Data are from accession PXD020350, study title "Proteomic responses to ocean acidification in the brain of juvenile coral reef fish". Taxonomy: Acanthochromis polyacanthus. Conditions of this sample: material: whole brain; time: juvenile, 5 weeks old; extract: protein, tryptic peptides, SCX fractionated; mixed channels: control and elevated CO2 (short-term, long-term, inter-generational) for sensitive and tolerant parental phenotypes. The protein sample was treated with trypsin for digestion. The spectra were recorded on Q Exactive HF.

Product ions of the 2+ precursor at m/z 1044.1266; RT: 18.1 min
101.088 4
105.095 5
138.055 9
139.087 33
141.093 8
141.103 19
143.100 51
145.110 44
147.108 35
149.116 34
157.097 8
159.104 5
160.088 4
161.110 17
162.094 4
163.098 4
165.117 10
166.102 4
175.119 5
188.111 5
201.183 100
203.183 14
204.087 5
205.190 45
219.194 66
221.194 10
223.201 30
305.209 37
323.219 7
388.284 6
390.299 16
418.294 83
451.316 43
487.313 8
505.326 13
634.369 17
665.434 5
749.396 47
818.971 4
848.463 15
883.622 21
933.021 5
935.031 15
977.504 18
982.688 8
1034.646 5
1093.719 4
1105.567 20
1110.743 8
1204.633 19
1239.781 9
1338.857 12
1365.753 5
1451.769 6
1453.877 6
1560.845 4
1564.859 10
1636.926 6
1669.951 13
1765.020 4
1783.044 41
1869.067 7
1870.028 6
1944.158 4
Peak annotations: {"y1": 451.316, "y2": 883.622, "y3": 982.688, "y4": 1110.743, "y5": 1239.781, "y6": 1338.857, "y7": 1453.877, "y9": 1669.951, "b1": 418.294, "b2": 505.326, "b3": 634.369, "b4": 749.396, "b5": 848.463, "b6": 977.504, "b7": 1105.567, "b8": 1204.633, "b9": 1636.926, "b9++": 818.971, "y4-NH3": 1093.719, "b2-H2O": 487.313, "a1": 390.299, "tag ion": 305.209}
Peptide: [iTRAQ8plex]-LSEDVEQVK[iTRAQ8plex]K[iTRAQ8plex]
Certainty: near certain, 99%
PTMs: an iTRAQ 8-plex tag on the N-terminus, an iTRAQ 8-plex tag on K9 and an iTRAQ 8-plex tag on K10
Formula: C71[13C]21H159N22[15N]3O28
Theoretical neutral mass: 2086.2402 Da
Error: -0.7 ppm
Share of listed intensity explained: 38%
Bond coverage: 9 of 9
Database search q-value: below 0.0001
Protein match: Syntaxin-1B (A0A3Q1HTA1)
Residues: 49-58
Neutral mass: 2086.239 Da
Order not shown by the fragments: none